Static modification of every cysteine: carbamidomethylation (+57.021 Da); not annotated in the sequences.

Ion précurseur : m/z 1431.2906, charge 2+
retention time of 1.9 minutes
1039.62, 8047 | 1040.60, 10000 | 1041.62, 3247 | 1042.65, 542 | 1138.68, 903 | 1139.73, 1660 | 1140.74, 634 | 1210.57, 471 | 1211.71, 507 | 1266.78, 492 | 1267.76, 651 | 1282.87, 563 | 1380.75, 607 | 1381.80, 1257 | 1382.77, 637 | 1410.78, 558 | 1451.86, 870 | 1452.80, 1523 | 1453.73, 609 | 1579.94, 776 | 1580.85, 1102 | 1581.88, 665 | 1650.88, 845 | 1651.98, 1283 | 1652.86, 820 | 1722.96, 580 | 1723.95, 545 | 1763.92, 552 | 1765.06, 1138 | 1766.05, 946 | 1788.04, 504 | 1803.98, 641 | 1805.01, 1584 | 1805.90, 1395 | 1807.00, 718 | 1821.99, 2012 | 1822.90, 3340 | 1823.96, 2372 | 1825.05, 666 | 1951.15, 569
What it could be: {"AQILQQAGTSVLAQANQVPQN(deam)VLSLLR": "outside chance, 25%", "AQILQQAGTSVLAQANQVPQ(deam)NVLSLLR": "outside chance, 15%", "AQILQQAGTSVLAQAN(deam)QVPQNVLSLLR": "outside chance, 10%", "AQILQQAGTSVLAQ(deam)ANQVPQNVLSLLR": "outside chance, 10%"}
Measured neutral mass: 2860.567 Da
Fragment annotation (first sequence):
1040.60: y9
1139.73: y10 +V
1267.76: y11 +Q
1381.80: y12 +N
1452.80: y13 +A
1580.85: y14 +Q
1651.98: y15 +A
1765.06: y16 +L
1951.15: y18 +SV
1210.57: b12
1722.96: b17
1821.99: b18 +V
1803.98: b18-H2O
1805.01: b18-NH3
1041.62: y9 isotope
1140.74: y10 isotope
1382.77: y12 isotope
1453.73: y13 isotope
1581.88: y14 isotope
1652.86: y15 isotope
1723.95: b17 isotope
1766.05: y16 isotope
1805.90: b18-NH3 isotope

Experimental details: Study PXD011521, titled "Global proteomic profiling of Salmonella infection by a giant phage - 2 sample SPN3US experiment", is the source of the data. Cleavage enzyme: trypsin. The instrument was LTQ Orbitrap Velos. Fragment tolerance: 0.5 m/z.